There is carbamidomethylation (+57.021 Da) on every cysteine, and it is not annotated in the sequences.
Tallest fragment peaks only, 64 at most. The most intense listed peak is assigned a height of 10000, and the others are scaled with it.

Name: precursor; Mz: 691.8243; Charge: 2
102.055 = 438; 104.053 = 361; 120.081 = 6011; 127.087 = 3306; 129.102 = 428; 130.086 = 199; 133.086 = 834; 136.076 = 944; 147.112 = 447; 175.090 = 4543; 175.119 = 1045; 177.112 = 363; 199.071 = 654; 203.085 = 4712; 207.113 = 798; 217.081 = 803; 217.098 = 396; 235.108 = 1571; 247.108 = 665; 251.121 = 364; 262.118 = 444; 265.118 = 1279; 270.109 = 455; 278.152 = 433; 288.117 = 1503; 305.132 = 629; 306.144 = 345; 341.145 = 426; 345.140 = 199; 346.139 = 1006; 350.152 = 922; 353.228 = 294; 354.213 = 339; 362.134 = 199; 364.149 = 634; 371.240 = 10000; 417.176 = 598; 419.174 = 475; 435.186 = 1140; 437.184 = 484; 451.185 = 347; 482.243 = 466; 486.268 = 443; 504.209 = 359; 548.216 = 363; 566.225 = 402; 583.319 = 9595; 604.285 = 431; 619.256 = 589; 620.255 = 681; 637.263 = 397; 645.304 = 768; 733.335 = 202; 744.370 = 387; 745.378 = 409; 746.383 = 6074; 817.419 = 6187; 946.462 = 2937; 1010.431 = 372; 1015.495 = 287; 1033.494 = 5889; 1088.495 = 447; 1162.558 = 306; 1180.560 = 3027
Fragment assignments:
mz,ion
175.119,y1
371.240,y3
486.268,y4
583.319,y5
746.383,y6
817.419,y7
946.462,y8
1033.494,y9
1180.560,y10
203.085,b2
350.152,b3
437.184,b4
566.225,b5
637.263,b6
353.228,y3-H2O
354.213,y3-NH3
1162.558,y10-H2O
419.174,b4-H2O
548.216,b5-H2O
619.256,b6-H2O
175.090,a2
199.071,internal SE-H2O
207.113,internal FS-CO
217.081,internal SE
217.098,internal FS-H2O
235.108,internal FS
270.109,internal SEA-H2O
288.117,internal SEA
346.139,internal FSE-H2O
364.149,internal FSE
435.186,internal FSEA
451.185,internal SEAY
102.055,imm E
104.053,imm M
120.081,imm F
136.076,imm Y
Best candidate: AMFSEAYPDPVR (confidence 0.99)
Mods: none
Molecular formula: C62H91N15O19S
Theoretical neutral mass: 1381.6336 Da
Intensity explained: 83%
Bond coverage: 9 of 11
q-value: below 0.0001
Protein's organism: Nezara viridula
Neutral mass: 1381.634 Da
Order taken from the database: A1-M2, P10-V11

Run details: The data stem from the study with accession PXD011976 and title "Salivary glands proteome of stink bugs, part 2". Species of origin: Nezara viridula. Salivary gland proteomes of two phytophagous stink bugs, the invasive brown marmorated stink bug and the native southern green stink bug, were characterised by LC-MS/MS to compare salivary protein functions relevant to plant-insect interactions. This part of the dataset holds the southern green stink bug sample. Sample conditions: material: salivary glands; sex and stage: mature female; extract: soluble protein extract, trypsin digest. The protease here was trypsin. Instrument = Q Exactive Plus.